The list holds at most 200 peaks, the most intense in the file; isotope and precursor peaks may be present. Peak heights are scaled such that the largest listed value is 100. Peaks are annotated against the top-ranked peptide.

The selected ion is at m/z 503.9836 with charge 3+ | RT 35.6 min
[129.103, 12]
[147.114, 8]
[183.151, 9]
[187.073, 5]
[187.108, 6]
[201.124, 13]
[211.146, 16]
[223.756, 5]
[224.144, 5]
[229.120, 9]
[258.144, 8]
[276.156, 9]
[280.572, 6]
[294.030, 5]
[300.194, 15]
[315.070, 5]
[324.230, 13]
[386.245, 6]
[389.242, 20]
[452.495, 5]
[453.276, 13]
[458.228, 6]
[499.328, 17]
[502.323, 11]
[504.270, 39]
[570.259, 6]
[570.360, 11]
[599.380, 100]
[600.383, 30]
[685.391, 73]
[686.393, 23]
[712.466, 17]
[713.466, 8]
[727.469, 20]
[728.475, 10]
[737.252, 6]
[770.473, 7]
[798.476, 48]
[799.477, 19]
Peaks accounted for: y1+ = 147.114, y2+ = 276.156, y3+ = 389.242, y4+ = 502.323, y5+ = 599.380, y5++ = 300.194, y6+ = 712.466, b4+ = 386.245, b5+ = 499.328, b6+ = 570.360, b7+ = 685.391, b8+ = 798.476, y1-H2O+ = 129.103, y2-H2O+ = 258.144, b2-NH3+ = 211.146, AD internal = 187.073, VS internal = 187.108, DI-CO internal = 201.124, DI internal = 229.120, ILP internal = 324.230, PILE internal = 453.276, y5+ isotope = 600.383, b7+ isotope = 686.393, y6+ isotope = 713.466, b8+ isotope = 799.477
Peptide matches:
- KVSAIADILPILEK (99%)
Mods: none
Molecular formula: C70H124N16O20
Calculated mass: 1508.9178 Da
Intensity explained: 79%
Backbone bonds with an ion: 10 of 13
Protein: Chaperonin GroEL (groEL, A0A8S0XW11)
Protein positions: 224-237
Protein's organism: Acididesulfobacillus acetoxydans
Neutral mass: 1508.929 Da
Order not fixed by the main ion series: K1-A4

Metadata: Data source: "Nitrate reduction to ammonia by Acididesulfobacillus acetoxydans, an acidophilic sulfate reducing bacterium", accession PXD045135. The sample analysed here came from Acididesulfobacillus acetoxydans. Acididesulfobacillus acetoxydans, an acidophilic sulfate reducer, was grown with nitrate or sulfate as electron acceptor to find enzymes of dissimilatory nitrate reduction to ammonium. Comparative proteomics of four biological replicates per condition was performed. Conditions of this sample: strain: DSM 29876; material: cells; medium: anoxic basal medium with glycerol and yeast extract; time: mid-exponential phase; treatment: nitrate as electron acceptor (20 mM nitrate). enzyme=trypsin. The measurements used Orbitrap Exploris 480 as the mass spectrometer and HCD for fragmentation.